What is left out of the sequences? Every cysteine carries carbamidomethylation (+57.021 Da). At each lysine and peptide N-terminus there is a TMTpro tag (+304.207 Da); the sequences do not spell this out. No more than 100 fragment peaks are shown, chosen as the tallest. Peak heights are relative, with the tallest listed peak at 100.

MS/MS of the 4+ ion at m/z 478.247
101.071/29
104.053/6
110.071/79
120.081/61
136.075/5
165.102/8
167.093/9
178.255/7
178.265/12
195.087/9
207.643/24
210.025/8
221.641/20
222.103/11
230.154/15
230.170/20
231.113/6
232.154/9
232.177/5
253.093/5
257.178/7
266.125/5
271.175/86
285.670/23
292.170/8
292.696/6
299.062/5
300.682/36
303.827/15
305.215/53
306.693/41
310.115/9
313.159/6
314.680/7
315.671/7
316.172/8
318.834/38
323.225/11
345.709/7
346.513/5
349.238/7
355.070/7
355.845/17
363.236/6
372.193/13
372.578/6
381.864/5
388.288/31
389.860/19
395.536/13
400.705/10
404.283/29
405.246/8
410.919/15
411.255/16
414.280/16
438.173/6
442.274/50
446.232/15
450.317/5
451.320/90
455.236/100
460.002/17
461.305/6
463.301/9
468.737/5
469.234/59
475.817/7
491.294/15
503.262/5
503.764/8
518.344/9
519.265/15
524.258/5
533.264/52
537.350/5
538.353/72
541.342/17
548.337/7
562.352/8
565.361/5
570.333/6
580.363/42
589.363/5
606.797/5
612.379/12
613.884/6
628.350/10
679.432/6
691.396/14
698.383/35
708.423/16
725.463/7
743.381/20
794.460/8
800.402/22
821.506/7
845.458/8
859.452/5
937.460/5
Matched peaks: {"451.320": "y(1)", "538.353": "y(2)", "698.383": "y(3)", "845.458": "y(4)", "491.294": "b(1)", "628.350": "b(2)", "314.680": "b(2)++", "743.381": "b(3)", "372.193": "b(3)++", "800.402": "b(4)", "400.705": "b(4)++", "937.460": "b(5)", "469.234": "b(5)++", "313.159": "b(5)+++", "533.264": "b(6)++", "355.845": "b(6)+++", "606.797": "b(7)++", "524.258": "b(6)-H2O++", "463.301": "a(1)", "310.115": "int. HDG", "438.173": "int. DGHQ", "101.071": "Q immonium", "110.071": "H immonium", "120.081": "F immonium", "305.215": "tag ion"}
Top hit: WHDGHQFCSK
Match confidence: almost certain, 99%
Next best: none in contention
Share of listed intensity explained: 39%
Bond coverage: 9 of 9
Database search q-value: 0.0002

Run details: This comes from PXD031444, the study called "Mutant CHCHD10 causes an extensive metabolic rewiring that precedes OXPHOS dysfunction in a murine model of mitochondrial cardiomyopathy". The origin of the sample is Mus musculus. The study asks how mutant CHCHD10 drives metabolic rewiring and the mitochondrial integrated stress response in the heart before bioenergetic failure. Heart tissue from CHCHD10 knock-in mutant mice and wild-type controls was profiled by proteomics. Recorded for this sample: material: heart. Digestion: trypsin. MS/MS on Orbitrap Fusion Lumos, fragmentation by HCD.